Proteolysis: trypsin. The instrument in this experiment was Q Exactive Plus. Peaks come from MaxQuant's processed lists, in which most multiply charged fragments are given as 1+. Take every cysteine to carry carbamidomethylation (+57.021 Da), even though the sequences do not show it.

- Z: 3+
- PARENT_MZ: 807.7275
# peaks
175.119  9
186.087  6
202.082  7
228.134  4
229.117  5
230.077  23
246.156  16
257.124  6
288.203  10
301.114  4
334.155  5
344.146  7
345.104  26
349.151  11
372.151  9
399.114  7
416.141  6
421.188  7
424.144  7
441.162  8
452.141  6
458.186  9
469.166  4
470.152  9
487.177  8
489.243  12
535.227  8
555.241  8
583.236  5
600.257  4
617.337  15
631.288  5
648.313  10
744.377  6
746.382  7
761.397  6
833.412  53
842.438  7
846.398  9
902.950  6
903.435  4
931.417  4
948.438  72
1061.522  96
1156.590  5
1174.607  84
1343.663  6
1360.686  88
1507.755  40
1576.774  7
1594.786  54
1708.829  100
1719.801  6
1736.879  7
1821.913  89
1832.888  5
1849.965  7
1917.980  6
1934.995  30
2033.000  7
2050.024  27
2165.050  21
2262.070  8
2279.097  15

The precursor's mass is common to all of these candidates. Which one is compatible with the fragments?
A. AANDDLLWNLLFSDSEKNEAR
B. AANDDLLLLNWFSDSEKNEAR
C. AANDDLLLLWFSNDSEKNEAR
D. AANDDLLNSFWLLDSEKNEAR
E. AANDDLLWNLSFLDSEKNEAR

D fits best. Count of matched b and y ions: 18 for A, 17 for B, 17 for C, 22 for D and 19 for E.

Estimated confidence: 99%
Identified fragments: 175.119 y(1) +R | 246.156 y(2) +A | 489.243 y(4) +NE | 617.337 y(5) +K | 746.382 y(6) +E | 833.412 y(7) +S | 948.438 y(8) +D | 1061.522 y(9) +L | 1174.607 y(10) +L | 1360.686 y(11) +W | 1507.755 y(12) +F | 1594.786 y(13) +S | 1708.829 y(14) +N | 1821.913 y(15) +L | 1934.995 y(16) +L | 2050.024 y(17) +D | 2165.050 y(18) +D | 2279.097 y(19) +N | 257.124 b(3) +AAN | 372.151 b(4) +D | 487.177 b(5) +D | 600.257 b(6) +L | 931.417 y(8)-NH3 | 1156.590 y(10)-H2O | 1343.663 y(11)-NH3 | 1576.774 y(13)-H2O | 846.398 y(14)-NH3²⁺ | 902.950 y(15)-NH3²⁺ | 1917.980 y(16)-NH3 | 2033.000 y(17)-NH3 | 2262.070 y(19)-NH3 | 469.166 b(5)-H2O | 470.152 b(5)-NH3 | 583.236 b(6)-NH3 | 186.087 int AN | 202.082 int NS | 228.134 int LN | 229.117 int DL | 230.077 int ND | 301.114 int AND | 334.155 int FW | 344.146 int DDL | 345.104 int NDD | 349.151 int NSF | 416.141 int ANDD | 421.188 int SFW | 458.186 int NDDL | 535.227 int NSFW